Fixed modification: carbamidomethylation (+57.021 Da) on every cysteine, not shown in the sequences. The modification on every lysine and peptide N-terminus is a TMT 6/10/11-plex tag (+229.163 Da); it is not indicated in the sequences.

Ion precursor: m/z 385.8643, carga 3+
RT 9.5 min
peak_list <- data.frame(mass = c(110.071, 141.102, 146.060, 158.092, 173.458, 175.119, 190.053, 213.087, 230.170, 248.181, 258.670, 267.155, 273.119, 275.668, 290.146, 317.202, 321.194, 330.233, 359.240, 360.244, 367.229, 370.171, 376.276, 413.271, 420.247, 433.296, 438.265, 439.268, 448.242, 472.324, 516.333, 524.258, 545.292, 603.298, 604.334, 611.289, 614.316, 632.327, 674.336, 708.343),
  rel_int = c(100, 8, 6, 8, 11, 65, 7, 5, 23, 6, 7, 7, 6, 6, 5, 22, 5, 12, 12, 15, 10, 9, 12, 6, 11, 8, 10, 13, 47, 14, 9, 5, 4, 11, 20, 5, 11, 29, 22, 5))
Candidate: SMPSHPDR
Conf.: confident, 99%
Formula: C45[13C]4H79N14[15N]O15S; Mass error: +0.5 ppm; Explained intensity: 64%; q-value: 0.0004; Order taken from the database: H5-P6
What each peak is: Imm-H at 110.07, y1-NH3 at 158.09, y1 at 175.12, int. PD at 213.09, whole tag at 230.17, y2-NH3 at 273.12, y2 at 290.15, b1 at 317.20, y3-NH3 at 370.17, a2 at 420.25, b2 at 448.24, y4 at 524.26, b3 at 545.29, a4 at 604.33, y5 at 611.29, b4-H2O at 614.32, b4 at 632.33, y6 at 708.34

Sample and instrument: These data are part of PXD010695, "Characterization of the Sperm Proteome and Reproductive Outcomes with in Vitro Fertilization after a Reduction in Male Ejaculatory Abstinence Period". Species of origin: Homo sapiens. Enzymatic digestion was performed using trypsin. The peptide ions were fragmented by HCD; the mass spectrometer was Orbitrap Fusion.